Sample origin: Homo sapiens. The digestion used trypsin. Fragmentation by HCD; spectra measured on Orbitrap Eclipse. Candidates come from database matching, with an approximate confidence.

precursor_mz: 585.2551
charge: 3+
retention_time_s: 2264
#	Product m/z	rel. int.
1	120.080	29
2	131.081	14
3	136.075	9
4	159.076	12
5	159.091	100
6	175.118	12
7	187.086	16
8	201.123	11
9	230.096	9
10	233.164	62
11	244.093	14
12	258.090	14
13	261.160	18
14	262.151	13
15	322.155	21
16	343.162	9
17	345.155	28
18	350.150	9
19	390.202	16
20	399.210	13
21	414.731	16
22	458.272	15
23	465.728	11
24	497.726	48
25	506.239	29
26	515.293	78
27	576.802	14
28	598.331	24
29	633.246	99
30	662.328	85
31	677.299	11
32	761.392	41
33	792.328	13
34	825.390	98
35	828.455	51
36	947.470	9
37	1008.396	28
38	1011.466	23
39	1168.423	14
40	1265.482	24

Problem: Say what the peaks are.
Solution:
  120.080 Imm-F
  136.075 Imm-Y
  175.118 y1
  233.164 a2
  261.160 b2
  390.202 b3
  399.210 y3
  633.246 y10 2+
  677.299 y5
  792.328 y6
  1008.396 y8
  1168.423 y9
  1265.482 y10

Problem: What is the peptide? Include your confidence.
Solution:
  FIEVPC[Carbamidomethyl]SEDYDSHR, probability 0.99
Likely interfering peptide: SAWYM[Oxidation]GPVSR, 2+, precursor 585.27. Ions: b2 159.076, y2 262.151, b3 345.155, y4 458.272, y5 515.293, y6 662.328, y7 825.390, y8 1011.466